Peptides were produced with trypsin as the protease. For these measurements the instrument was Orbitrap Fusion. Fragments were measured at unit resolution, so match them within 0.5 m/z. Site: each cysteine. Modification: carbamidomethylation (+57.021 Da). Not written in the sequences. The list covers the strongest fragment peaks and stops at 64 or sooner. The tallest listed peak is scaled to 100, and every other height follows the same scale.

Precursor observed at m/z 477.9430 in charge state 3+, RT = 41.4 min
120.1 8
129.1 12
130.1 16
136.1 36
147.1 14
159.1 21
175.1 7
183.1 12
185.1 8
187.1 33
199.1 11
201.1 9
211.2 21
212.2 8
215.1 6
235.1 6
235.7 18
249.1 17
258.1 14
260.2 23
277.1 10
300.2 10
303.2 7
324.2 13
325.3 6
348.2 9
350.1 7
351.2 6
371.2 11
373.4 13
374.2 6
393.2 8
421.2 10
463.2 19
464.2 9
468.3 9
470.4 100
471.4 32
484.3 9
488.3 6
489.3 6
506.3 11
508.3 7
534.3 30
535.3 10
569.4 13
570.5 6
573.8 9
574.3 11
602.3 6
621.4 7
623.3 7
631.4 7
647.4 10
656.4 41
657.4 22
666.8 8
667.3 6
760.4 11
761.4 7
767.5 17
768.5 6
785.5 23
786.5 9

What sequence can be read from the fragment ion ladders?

Precursor m/z 477.9430, charge 3+, neutral mass 1430.807 Da.

y ladder, read from the C-terminal end, beginning with water plus a proton (19.018):
y1 147.1: +128.1 = K/Q
y2 260.2: +113.1 = L/I
y3 373.4: +113.2 = L/I
y4 470.4: +97.0 = P
y5 569.4: +99.0 = V
y6 656.4: +87.0 = S
y7 785.5: +129.1 = E
Spacing between the final y ion and MH+: 646.3 = residues left unassigned

b fragments, read from the N-terminus, starting with one proton (1.007):
b2 277.1: +276.1 = a gap that may be E + F, or E + M(+15.99), or L/I + Y (this step gives no order)
b3 348.2: +71.1 = A
b4 463.2: +115.0 = D
b5 534.3: +71.1 = A
b6 647.4: +113.1 = L/I

These steps get as far as <gap 276.1>ADALESVPLL(K/Q), leaving the gaps open. I and L are not distinguished.

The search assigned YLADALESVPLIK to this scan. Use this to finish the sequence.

Gap 276.1 -> YL (276.147)
Peptide mass: 1430.802 Da (calculated).

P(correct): 0.99
Fragment ions:
* 129.1 = y1-H2O
* 130.1 = y1-NH3
* 136.1 = immonium Y
* 147.1 = y1
* 187.1 = y3++
* 235.7 = y4++
* 249.1 = a2
* 260.2 = y2
* 277.1 = b2
* 324.2 = b6++
* 348.2 = b3
* 373.4 = y3
* 393.2 = y7++
* 463.2 = b4
* 470.4 = y4
* 471.4 = y4 isotope
* 506.3 = a5
* 534.3 = b5
* 535.3 = b5 isotope
* 569.4 = y5
* 647.4 = b6
* 656.4 = y6
* 657.4 = y6 isotope
* 785.5 = y7
* 786.5 = y7 isotope